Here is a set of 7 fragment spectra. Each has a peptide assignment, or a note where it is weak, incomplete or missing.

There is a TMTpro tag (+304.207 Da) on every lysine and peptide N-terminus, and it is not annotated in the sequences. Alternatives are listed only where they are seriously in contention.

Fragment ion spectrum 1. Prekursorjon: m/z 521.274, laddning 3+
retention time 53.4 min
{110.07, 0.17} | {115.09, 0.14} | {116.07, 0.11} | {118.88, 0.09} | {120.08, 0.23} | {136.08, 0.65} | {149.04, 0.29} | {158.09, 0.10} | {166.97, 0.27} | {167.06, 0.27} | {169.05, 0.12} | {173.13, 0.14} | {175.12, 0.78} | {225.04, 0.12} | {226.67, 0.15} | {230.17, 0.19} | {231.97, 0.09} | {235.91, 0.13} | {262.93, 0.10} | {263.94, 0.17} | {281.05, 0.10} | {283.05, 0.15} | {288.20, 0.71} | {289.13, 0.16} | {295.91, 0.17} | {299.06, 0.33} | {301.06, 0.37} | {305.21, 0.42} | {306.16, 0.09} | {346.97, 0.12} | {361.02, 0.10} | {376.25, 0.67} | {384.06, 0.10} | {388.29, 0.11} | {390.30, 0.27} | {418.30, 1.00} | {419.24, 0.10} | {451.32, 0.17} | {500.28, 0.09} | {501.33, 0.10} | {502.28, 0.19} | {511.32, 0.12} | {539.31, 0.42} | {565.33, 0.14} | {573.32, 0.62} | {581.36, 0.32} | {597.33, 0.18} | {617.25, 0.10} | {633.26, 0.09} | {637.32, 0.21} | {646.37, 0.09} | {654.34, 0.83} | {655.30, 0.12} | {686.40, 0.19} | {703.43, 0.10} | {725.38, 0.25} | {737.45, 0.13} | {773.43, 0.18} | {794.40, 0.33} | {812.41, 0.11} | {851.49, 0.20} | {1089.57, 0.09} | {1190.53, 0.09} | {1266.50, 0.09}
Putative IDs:
  AYDASLAM(+15.99)LMR (very strong)
Backbone bonds with an ion: 9 of 10
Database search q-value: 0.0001
Observed mass: 1560.800 Da
Residues the ladder does not order: A7-M8
Annotation:
immonium Y: 136.08
y1-NH3: 158.09
y1: 175.12
y2-NH3: 289.13
intact tag: 305.21
y2: 306.16
b1: 376.25
y3: 419.24
y4-CH4SO: 502.28
a2: 511.32
b2: 539.31
y5-CH4SO: 573.32
y5: 637.32
b3: 654.34
y6-CH4SO: 686.40
b4: 725.38
y7-CH4SO: 773.43
b5-H2O: 794.40
b5: 812.41

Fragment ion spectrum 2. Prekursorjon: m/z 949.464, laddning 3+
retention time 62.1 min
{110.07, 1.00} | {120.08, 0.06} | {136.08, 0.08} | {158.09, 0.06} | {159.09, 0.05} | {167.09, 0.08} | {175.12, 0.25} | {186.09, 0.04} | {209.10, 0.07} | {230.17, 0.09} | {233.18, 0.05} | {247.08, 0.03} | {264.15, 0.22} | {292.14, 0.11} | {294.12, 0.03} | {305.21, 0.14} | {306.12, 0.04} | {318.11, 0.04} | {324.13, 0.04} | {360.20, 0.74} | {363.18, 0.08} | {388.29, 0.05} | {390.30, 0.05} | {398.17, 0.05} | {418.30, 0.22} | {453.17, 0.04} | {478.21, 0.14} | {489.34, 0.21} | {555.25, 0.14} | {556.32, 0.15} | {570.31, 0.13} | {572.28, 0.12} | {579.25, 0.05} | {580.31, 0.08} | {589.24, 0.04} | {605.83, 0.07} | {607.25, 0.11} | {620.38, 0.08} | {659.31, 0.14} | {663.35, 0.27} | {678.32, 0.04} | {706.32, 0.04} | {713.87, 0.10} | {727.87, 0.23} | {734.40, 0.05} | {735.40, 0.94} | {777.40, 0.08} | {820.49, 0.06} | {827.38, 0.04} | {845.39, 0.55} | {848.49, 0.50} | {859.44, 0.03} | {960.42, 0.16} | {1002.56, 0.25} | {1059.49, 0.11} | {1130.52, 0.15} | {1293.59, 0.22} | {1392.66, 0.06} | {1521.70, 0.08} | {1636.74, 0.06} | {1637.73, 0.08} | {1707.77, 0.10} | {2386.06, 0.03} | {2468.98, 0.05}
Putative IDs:
  LAMDLPGHADEVYAVDWSPDGQR (very strong)
Backbone bonds with an ion: 19 of 22
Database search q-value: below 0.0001
Observed mass: 2845.370 Da
Residues the ladder does not order: P6-G7, P19-D20, G21-Q22
Annotation:
immonium H: 110.07
immonium Y: 136.08
y1-NH3: 158.09
immonium W: 159.09
y1: 175.12
internal GQ: 186.09
internal HA: 209.10
internal MD: 247.08
internal PGH: 292.14
intact tag: 305.21
internal AMD: 318.11
internal HAD: 324.13
y3: 360.20
internal PGHA: 363.18
a1: 390.30
internal PDGQ: 398.17
b1: 418.30
internal HADE: 453.17
internal PGHAD: 478.21
b2: 489.34
y5-NH3: 555.25
b8(2+): 570.31
y5: 572.28
b9(2+): 605.83
internal PGHADE: 607.25
b3: 620.38
y6: 659.31
b10(2+): 663.35
b11(2+): 727.87
b4: 735.40
b12(2+): 777.40
a5: 820.49
y7-H2O: 827.38
y7: 845.39
b5: 848.49
y8: 960.42
b7: 1002.56
y9: 1059.49
y10: 1130.52
y11: 1293.59
y12: 1392.66
y13: 1521.70
y14: 1636.74
y14 M+1: 1637.73
y15: 1707.77

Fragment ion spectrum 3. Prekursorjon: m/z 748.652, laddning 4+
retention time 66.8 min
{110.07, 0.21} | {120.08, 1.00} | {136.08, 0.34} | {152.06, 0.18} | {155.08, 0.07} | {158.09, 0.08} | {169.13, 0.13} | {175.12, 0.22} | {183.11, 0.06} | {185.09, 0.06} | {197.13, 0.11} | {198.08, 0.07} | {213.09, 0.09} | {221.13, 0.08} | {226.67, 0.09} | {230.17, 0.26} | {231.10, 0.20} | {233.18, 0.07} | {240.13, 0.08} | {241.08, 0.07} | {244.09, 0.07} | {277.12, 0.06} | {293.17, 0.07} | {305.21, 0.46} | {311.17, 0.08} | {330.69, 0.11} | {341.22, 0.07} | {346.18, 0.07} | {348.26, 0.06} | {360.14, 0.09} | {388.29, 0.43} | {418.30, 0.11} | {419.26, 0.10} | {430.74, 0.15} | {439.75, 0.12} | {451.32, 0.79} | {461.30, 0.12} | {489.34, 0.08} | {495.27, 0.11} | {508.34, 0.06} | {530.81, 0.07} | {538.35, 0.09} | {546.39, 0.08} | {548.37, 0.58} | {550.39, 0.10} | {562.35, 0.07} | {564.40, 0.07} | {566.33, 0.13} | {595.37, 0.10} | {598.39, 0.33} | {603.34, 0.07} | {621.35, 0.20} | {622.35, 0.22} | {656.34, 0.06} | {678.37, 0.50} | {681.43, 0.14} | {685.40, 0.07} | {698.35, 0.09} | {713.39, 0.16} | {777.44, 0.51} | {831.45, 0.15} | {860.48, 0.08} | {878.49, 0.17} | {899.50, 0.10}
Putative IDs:
  NTTGVTEEALKEFSM(+15.99)MFK (weak)
  NTTGVTEEALKEFSMM(+15.99)FK (weak)
Positional isomers that this scan does not fully resolve.
Observed mass: 2990.579 Da
Annotation, taking the likeliest candidate:
immonium F: 120.08
intact tag: 305.21
internal TEE: 360.14
b1: 419.26
y1: 451.32
y2: 598.39
b3-H2O: 603.34
b3: 621.35
b4: 678.37
b5: 777.44
b6-H2O: 860.48
b6: 878.49
y5-CH4SO: 899.50

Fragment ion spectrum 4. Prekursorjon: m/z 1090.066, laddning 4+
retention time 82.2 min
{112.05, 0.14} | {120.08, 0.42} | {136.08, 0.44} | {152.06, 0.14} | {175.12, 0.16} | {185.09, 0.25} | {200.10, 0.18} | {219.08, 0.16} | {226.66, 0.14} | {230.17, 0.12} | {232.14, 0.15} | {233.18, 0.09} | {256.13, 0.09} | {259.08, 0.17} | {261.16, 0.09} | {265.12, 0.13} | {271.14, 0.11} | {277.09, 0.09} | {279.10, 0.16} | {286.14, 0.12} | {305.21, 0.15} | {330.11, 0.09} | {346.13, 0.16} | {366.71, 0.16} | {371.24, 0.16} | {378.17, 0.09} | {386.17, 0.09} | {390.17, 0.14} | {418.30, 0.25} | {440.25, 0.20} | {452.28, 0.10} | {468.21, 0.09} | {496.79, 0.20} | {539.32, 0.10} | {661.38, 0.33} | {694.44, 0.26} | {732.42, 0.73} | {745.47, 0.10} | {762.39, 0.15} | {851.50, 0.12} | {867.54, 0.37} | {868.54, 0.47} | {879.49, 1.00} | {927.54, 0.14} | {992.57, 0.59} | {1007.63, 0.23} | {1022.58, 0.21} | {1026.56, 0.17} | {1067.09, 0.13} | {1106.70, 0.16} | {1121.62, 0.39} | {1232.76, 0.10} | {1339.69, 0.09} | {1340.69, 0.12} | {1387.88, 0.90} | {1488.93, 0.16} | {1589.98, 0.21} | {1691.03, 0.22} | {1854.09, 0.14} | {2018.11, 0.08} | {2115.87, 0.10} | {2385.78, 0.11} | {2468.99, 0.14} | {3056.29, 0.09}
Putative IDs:
  INEAFIEM(+15.99)ATTEDAQAAVDYYTTTPALVFGKPVR (strong)
Backbone bonds with an ion: 16 of 33
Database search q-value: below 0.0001
Observed mass: 4356.235 Da
Residues the ladder does not order: N2-E3, M8-A9, T10-Y20, P25-L27, F29-K31, P32-V33
Annotation:
immonium F: 120.08
immonium Y: 136.08
y1: 175.12
internal AQ: 200.10
internal M(+15.99)A: 219.08
internal EM(+15.99)-H2O: 259.08
internal FI: 261.16
internal YT: 265.12
internal AQA: 271.14
internal EM(+15.99): 277.09
internal DY: 279.10
internal AVD: 286.14
intact tag: 305.21
internal TED: 346.13
y3: 371.24
internal VDY: 378.17
internal DAQA: 386.17
internal IEM(+15.99): 390.17
b1: 418.30
b3: 661.38
y10(2+): 694.44
b4: 732.42
a5: 851.50
b5: 879.49
y14(2+): 927.54
b6: 992.57
y6: 1007.63
y7: 1106.70
b7: 1121.62
b9: 1339.69
b9 M+1: 1340.69
y10: 1387.88
y11: 1488.93
y12: 1589.98
y13: 1691.03
y14: 1854.09

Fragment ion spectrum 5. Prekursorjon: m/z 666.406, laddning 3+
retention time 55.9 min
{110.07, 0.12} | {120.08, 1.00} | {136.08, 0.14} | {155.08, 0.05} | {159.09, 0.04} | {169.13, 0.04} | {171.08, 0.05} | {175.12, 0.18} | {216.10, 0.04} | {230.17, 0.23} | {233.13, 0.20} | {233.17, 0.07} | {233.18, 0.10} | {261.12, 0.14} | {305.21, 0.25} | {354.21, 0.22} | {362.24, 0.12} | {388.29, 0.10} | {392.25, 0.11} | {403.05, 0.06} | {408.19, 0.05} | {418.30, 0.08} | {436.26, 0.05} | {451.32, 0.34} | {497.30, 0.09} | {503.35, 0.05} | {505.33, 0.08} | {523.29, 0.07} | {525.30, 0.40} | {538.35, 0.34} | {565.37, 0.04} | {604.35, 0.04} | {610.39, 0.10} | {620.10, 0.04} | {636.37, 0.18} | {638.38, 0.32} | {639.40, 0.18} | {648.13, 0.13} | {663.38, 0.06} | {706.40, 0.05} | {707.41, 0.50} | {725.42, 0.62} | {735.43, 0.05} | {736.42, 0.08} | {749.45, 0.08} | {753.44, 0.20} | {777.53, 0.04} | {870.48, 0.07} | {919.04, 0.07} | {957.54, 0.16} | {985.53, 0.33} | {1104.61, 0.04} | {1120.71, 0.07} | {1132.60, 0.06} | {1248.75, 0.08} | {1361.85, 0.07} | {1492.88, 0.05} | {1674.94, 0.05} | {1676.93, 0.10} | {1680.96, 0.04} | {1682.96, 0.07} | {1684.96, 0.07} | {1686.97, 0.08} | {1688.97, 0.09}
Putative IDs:
  SLMIQTLEAVKR (strong)
Backbone bonds with an ion: 7 of 11
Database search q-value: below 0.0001
Observed mass: 1996.196 Da
Residues the ladder does not order: T6-E8, A9-K11
Annotation:
y1: 175.12
intact tag: 305.21
b1: 392.25
b2: 505.33
b3: 636.37
b4: 749.45
y4: 777.53
y7: 1120.71
y8: 1248.75
y9: 1361.85
y10: 1492.88

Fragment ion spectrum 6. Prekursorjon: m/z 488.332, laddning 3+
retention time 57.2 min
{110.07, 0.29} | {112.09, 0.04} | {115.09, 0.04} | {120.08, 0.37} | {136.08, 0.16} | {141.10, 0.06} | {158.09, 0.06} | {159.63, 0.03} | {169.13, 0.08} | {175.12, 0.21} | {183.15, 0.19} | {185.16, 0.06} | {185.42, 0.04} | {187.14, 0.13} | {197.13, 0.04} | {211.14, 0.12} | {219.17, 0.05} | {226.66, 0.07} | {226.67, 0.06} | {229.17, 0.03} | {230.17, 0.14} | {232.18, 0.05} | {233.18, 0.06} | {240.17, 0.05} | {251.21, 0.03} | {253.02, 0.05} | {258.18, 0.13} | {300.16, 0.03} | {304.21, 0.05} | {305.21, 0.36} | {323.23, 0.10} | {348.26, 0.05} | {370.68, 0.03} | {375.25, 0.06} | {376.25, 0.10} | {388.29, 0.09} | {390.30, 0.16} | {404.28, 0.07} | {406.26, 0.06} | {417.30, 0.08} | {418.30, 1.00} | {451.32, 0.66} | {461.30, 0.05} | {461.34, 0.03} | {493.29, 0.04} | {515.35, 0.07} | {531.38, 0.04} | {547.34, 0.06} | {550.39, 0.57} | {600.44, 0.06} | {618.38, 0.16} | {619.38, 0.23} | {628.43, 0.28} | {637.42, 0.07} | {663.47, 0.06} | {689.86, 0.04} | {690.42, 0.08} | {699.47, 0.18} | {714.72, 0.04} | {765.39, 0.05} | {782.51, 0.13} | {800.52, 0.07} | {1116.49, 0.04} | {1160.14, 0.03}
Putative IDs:
  LPLATIVK (very strong)
Backbone bonds with an ion: 7 of 7
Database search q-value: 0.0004
Observed mass: 1461.974 Da
Residues the ladder does not order: none
Annotation:
internal PL-CO: 183.15
internal PL: 211.14
intact tag: 305.21
a1: 390.30
b1: 418.30
y1: 451.32
b2: 515.35
y2: 550.39
a3: 600.44
b3: 628.43
y3: 663.47
b4: 699.47
b5-H2O: 782.51
b5: 800.52

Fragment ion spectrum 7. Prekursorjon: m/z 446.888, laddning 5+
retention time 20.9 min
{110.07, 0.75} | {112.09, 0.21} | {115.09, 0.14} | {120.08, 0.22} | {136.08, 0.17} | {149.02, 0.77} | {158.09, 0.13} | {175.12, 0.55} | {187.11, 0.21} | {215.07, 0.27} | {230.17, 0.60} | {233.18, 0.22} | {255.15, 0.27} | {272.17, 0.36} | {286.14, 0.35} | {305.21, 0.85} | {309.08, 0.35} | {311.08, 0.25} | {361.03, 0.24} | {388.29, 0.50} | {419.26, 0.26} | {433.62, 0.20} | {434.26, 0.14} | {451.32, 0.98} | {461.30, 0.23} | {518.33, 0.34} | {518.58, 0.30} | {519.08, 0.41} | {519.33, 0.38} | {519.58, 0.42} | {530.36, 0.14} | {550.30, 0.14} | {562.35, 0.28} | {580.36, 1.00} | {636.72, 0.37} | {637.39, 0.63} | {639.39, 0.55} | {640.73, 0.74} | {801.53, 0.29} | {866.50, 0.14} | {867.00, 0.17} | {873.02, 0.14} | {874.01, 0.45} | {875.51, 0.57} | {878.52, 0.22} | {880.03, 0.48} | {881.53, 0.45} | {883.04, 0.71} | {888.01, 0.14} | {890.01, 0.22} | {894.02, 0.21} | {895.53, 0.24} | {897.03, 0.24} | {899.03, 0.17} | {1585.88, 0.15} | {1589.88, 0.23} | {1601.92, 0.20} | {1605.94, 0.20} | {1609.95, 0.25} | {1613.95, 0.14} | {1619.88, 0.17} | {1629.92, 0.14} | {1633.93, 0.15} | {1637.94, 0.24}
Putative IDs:
  EKKMPKPR (strong)
Backbone bonds with an ion: 5 of 7
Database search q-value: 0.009
Observed mass: 2229.404 Da
Residues the ladder does not order: P5-K6
Annotation:
immonium R-NH3: 112.09
y1-NH3: 158.09
y1: 175.12
y2-NH3: 255.15
y2: 272.17
intact tag: 305.21
b3(3+): 433.62
b1: 434.26
y4: 801.53

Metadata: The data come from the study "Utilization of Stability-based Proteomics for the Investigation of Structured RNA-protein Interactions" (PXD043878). Organism: Homo sapiens. Conditions of this sample: strain: LNCaP; material: nuclear lysate. The proteins were cleaved with trypsin. The spectra come from Orbitrap Exploris 480, and fragmentation was by HCD.